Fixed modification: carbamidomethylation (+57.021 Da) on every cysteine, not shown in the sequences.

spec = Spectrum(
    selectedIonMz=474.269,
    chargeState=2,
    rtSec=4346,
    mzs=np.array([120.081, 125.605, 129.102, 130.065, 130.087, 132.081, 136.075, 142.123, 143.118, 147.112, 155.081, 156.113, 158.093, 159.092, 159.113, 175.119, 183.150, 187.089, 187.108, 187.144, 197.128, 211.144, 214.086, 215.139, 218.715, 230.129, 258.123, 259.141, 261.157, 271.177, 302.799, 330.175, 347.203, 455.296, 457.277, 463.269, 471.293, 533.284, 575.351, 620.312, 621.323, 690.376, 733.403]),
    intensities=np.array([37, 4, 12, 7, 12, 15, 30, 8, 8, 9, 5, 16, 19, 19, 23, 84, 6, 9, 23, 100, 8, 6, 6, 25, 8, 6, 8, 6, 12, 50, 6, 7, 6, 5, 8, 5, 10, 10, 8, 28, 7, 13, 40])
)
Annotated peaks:
  187.144 a2+
  175.119 y1+
  733.403 y6+
  620.312 y5+
  215.139 b2+
  159.092 Imm-W
  158.093 y1-NH3+
  533.284 y4+
  197.128 b2-H2O+
  258.123 int. WA
  330.175 y3-NH3+
  230.129 int. WA-CO
  259.141 y2-NH3+
  347.203 y3+
Proposed peptides: {"TLLSWATR": "99%"}
Modified residues: none
Molecular formula: C43H70N12O12
Calculated monoisotopic mass: 946.5236 Da
Matched intensity: 50%
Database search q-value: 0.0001
Protein: Acetylglutamate kinase (argB, B4F1G7)
Residues: 86-93
Taxon: Proteus mirabilis
Observed mass: 946.523 Da

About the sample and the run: The study covers Candida albicans and Proteus mirabilis HI4320. Recorded for this sample: strain: HI4320; medium: KBM cell culture medium; treatment: none (unconditioned medium); time: 5 h. Cleavage enzyme: trypsin. Spectra were acquired on Q Exactive HF.